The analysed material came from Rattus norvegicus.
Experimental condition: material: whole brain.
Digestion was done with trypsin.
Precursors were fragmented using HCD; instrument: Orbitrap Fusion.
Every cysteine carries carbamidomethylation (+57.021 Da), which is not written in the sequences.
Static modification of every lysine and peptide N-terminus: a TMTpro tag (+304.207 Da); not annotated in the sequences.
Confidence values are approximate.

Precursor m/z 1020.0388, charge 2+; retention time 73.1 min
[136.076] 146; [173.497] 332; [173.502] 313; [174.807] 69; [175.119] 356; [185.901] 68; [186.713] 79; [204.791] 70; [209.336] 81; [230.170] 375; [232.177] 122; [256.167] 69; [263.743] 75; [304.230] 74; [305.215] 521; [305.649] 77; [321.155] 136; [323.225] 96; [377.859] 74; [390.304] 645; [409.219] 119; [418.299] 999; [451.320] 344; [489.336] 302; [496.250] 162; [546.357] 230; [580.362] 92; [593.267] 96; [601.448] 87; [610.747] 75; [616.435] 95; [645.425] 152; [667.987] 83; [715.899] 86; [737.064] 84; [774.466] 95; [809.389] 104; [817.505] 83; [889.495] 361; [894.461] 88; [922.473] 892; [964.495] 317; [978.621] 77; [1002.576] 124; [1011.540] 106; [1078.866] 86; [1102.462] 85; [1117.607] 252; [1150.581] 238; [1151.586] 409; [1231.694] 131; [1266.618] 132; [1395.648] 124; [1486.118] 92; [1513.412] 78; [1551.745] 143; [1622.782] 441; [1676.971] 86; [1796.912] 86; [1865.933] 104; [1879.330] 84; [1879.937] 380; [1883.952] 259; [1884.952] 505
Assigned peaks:
* 175.119 = y1
* 409.219 = y3
* 496.250 = y4
* 809.389 = y7
* 922.473 = y8
* 1150.581 = y10
* 418.299 = b1
* 489.336 = b2
* 546.357 = b3
* 645.425 = b4
* 774.466 = b5
* 889.495 = b6
* 1002.576 = b7
* 1117.607 = b8
* 321.155 = y2-NH3
* 593.267 = y5-NH3
* 390.304 = a1
* 136.076 = imm(Y)
* 305.215 = tag ion
Hits:
- IAGVEDIDIQANSAYR, 0.99
Formula: C82[13C]7H144N22[15N]2O30
Calculated mass: 2038.0656 Da
Mass error: -1.2 ppm
Intensity explained: 47%
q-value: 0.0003
Protein match: E3 ubiquitin-protein ligase MGRN1 (Mgrn1, Q5XIQ4)
Position in protein: 9-24
Protein's organism: Rattus norvegicus